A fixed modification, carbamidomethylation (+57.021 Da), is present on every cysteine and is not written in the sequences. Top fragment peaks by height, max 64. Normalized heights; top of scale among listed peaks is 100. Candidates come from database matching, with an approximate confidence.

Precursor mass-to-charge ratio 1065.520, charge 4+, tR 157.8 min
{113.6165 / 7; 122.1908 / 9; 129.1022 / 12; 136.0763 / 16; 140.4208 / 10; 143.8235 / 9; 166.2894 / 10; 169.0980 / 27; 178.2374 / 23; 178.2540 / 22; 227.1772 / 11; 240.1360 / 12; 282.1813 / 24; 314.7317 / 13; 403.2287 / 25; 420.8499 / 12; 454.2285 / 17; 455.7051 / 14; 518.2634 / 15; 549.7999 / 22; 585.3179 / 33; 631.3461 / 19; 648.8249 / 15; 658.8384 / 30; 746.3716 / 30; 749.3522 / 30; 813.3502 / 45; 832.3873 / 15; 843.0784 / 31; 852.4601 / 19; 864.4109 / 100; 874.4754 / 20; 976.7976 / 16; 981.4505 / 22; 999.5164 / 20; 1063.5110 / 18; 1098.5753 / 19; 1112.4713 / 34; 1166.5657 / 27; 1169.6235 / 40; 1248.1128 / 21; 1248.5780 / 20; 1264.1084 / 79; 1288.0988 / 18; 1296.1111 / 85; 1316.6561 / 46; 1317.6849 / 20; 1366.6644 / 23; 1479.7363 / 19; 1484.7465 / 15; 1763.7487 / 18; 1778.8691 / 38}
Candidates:
- LLGDPNLEFVAM(+15.99)PALAPPEVQM(+15.99)DPAMIAEYEKDLDNAAK - good, 85%
Formula: C188H296N44O62S3; Theoretical neutral mass: 4258.0524 Da; Protein match: GTP-binding nuclear protein ran-1 (ran-1, O17915); Species: Caenorhabditis elegans; Precursor neutral mass: 4258.051 Da
Fragment annotation:
{113.6165 / 7 unknown; 122.1908 / 9 unknown; 129.1022 / 12 y1-H2O; 136.0763 / 16 Y immonium; 140.4208 / 10 unknown; 143.8235 / 9 unknown; 166.2894 / 10 unknown; 169.0980 / 27 internal PA; 178.2374 / 23 unknown; 178.2540 / 22 unknown; 227.1772 / 11 b2; 240.1360 / 12 unknown; 282.1813 / 24 internal PAL; 314.7317 / 13 unknown; 403.2287 / 25 y4; 420.8499 / 12 unknown; 454.2285 / 17 internal PNLE; 455.7051 / 14 unknown; 518.2634 / 15 y5; 549.7999 / 22 unknown; 585.3179 / 33 unknown; 631.3461 / 19 y6; 648.8249 / 15 unknown; 658.8384 / 30 unknown; 746.3716 / 30 y7; 749.3522 / 30 unknown; 813.3502 / 45 unknown; 832.3873 / 15 y15-H2O++; 843.0784 / 31 unknown; 852.4601 / 19 b8; 864.4109 / 100 y23+++; 874.4754 / 20 y8; 976.7976 / 16 unknown; 981.4505 / 22 unknown; 999.5164 / 20 b9; 1063.5110 / 18 unknown; 1098.5753 / 19 b10; 1112.4713 / 34 unknown; 1166.5657 / 27 y10; 1169.6235 / 40 b11; 1248.1128 / 21 unknown; 1248.5780 / 20 unknown; 1264.1084 / 79 y23-CH4SO++; 1288.0988 / 18 unknown; 1296.1111 / 85 y23++; 1316.6561 / 46 b12; 1317.6849 / 20 unknown; 1366.6644 / 23 y12; 1479.7363 / 19 y13; 1484.7465 / 15 b14; 1763.7487 / 18 unknown; 1778.8691 / 38 y16}

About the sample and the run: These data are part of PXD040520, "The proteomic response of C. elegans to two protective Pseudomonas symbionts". The sample analysed here came from Caenorhabditis elegans. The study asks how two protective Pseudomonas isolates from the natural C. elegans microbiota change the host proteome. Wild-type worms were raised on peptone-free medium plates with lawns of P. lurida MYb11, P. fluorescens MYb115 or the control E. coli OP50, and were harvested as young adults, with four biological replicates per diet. Sample details: material: whole body; genotype: wild type; treatment: Pseudomonas lurida MYb11; time: 12 h post L4 (young adult); medium: peptone-free medium plates. Proteins were subjected to digestion with trypsin. Acquisition details: instrument Orbitrap Fusion Lumos, fragmentation HCD.